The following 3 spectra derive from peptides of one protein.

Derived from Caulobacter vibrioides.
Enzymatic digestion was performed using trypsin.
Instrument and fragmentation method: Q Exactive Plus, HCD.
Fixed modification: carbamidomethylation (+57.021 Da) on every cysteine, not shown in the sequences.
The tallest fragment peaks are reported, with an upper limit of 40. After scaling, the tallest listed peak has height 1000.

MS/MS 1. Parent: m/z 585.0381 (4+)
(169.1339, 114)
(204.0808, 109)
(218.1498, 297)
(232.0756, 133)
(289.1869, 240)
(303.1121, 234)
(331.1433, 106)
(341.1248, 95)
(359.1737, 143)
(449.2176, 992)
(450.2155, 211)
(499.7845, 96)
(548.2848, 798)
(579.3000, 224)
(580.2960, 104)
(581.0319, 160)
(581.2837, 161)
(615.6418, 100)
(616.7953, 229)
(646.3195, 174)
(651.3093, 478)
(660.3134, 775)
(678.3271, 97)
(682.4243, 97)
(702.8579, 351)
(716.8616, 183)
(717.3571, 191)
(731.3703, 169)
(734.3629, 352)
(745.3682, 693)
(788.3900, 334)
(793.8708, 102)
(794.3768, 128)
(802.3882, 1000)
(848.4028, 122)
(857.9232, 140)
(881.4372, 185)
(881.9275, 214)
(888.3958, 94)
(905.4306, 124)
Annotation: 204.08: CA-CO internal, 218.15: y(2), 232.08: CA internal, 289.19: y(3), 303.11: CAA internal, 331.14: VCA internal, 359.17: y(6)-NH3^2+, 449.22: y(4), 548.28: y(5), 579.30: b(5), 616.80: b(10)^2+, 651.31: b(11)-H2O^2+, 660.31: b(11)^2+, 716.86: b(12)^2+, 717.36: b(12)^2+ 13C, 734.36: y(6), 745.37: b(13)^2+, 793.87: b(14)-NH3^2+, 794.38: b(14)-NH3^2+ 13C, 802.39: b(14)^2+, 848.40: y(7), 888.40: y(8)-NH3, 905.43: y(8)
Possible sequences:
1) RHGLDNYRGYSLGNWVCAAK, 0.99

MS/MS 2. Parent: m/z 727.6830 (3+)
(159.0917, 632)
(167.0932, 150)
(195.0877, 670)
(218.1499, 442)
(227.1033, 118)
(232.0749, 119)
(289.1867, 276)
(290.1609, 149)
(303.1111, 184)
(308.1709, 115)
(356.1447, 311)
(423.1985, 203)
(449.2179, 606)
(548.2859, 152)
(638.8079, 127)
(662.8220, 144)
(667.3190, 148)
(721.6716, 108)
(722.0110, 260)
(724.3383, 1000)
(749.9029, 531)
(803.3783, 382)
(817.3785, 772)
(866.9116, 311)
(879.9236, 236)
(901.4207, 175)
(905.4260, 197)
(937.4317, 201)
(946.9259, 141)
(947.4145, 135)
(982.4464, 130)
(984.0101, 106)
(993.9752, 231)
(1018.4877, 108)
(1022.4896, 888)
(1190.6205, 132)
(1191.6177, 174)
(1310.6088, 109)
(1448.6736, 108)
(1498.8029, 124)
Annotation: 159.09: Imm-W, 167.09: a(2), 195.09: b(2), 218.15: y(2), 232.07: CA internal, 289.19: y(3), 290.16: b(3)-H2O, 303.11: CAA internal, 308.17: b(3), 423.20: b(4), 449.22: y(4), 548.29: y(5), 638.81: b(11)^2+, 667.32: b(12)^2+, 721.67: precursor-H2O^3+, 722.01: precursor-NH3^3+, 724.34: b(13)^2+, 817.38: b(14)^2+, 866.91: b(15)^2+, 879.92: y(15)^2+, 905.43: y(8), 937.43: y(16)^2+, 946.93: b(16)^2+, 982.45: b(17)^2+, 993.98: y(17)^2+, 1022.49: y(18)^2+
Possible sequences:
1) HGLDNYRGYSLGNWVCAAK, 0.99

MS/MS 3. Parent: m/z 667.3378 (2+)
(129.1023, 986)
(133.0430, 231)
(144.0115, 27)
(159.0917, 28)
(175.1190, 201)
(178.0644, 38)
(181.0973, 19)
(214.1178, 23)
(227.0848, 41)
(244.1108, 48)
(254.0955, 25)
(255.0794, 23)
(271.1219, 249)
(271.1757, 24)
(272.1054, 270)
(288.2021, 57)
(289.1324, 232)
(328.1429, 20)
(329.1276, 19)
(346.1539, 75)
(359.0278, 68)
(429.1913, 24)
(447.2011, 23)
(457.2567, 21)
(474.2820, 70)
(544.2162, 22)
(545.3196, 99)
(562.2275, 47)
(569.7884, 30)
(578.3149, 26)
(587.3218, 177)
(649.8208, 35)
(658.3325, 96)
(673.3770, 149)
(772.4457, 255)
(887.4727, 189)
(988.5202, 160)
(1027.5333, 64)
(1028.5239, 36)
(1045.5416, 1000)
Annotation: 133.04: a(1), 159.09: Imm-W, 175.12: y(1), 271.12: b(2)-H2O, 271.18: y(2)-NH3, 272.11: b(2)-NH3, 288.20: y(2), 289.13: b(2), 328.14: b(3)-H2O, 329.13: b(3)-NH3, 346.15: b(3), 429.19: b(4)-H2O, 447.20: b(4), 457.26: y(3)-NH3, 474.28: y(3), 544.22: b(5)-H2O, 545.32: y(4), 562.23: b(5), 578.31: y(10)-H2O^2+, 587.32: y(10)^2+, 658.33: precursor-H2O^2+, 673.38: y(5), 772.45: y(6), 887.47: y(7), 988.52: y(8), 1027.53: y(9)-H2O, 1028.52: y(9)-NH3, 1045.54: y(9)
Possible sequences:
1) CKGTDVQAWIR, 0.99

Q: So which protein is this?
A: Lysozyme C (LYZ, P00698, Gallus gallus).

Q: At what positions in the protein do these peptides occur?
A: RHGLDNYRGYSLGNWVCAAK (32-51), HGLDNYRGYSLGNWVCAAK (33-51), CKGTDVQAWIR (133-143).

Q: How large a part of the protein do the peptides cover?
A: Coverage 21% (31/147 residues).